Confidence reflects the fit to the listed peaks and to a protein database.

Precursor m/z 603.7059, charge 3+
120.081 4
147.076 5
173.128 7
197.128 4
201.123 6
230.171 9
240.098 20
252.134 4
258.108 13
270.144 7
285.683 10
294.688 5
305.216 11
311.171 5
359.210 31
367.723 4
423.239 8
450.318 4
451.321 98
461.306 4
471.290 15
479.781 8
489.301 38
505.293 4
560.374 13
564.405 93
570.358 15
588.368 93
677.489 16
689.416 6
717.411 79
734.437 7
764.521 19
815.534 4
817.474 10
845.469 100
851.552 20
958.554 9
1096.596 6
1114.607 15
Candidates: {"(tmtpro)-PSVEQLSSLIK(tmtpro)": "confident"}
Modifications: a TMTpro tag on the N-terminus and a TMTpro tag on K11
Elemental formula: C69[13C]14H143N15[15N]4O24
Theoretical neutral mass: 1808.0904 Da
Error: +3.0 ppm
Bond coverage: 9 of 10
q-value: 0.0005
From protein: Trafficking protein particle complex subunit 8 (TRAPPC8, Q9Y2L5)
Annotation: b5 at 845.469, y1 at 451.321, y2 at 564.405, b3 at 588.368, b4 at 717.411, b2 at 489.301, y5 at 851.552, int. EQ-H2O at 240.098, y4 at 764.521, y3 at 677.489, b3-H2O at 570.358, b8-H2O at 1114.607, b2-H2O at 471.290, int. EQ at 258.108, a3 at 560.374, tag ion at 305.216, a5 at 817.474, b6 at 958.554, int. LS-CO at 173.128, a4 at 689.416, int. LS at 201.123, a2 at 461.306

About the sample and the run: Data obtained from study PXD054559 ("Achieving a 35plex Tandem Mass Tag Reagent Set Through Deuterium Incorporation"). Origin (species): Homo sapiens. Sample conditions: material: cells. Protease for the digest: trypsin. Fragmentation method: HCD.